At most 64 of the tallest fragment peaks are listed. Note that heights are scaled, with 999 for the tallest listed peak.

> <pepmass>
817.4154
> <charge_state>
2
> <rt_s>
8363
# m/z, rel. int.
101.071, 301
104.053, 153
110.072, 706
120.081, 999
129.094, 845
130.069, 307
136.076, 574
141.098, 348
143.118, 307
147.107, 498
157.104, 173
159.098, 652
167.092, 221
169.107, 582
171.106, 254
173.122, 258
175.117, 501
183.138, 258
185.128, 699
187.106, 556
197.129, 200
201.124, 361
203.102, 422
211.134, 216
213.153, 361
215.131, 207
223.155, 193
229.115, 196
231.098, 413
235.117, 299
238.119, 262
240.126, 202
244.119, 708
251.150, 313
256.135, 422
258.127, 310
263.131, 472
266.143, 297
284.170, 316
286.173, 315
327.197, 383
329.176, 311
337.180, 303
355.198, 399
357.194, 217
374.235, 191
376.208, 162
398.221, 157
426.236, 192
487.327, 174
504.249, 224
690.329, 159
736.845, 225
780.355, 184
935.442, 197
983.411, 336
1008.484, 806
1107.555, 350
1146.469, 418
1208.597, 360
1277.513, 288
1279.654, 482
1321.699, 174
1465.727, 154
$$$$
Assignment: APSVATVGSIC(+45.99)DLNLK (good, 90%)
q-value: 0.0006
Neutral mass: 1632.816 Da
Fragment assignments: 374.24 (y3) | 487.33 (y4) | 1008.48 (y9) | 1107.56 (y10) | 1208.60 (y11) | 1279.65 (y12) | 1465.73 (y14) | 355.20 (b4) | 426.24 (b5) | 238.12 (b3-H2O)

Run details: The analysed material came from Gallus gallus. Conditions of this sample: strain: specific-pathogen-free White Leghorn; material: spleen; time: 4 days post-infection. Cleavage enzyme: trypsin. Measurements were performed with Q Exactive as the instrument.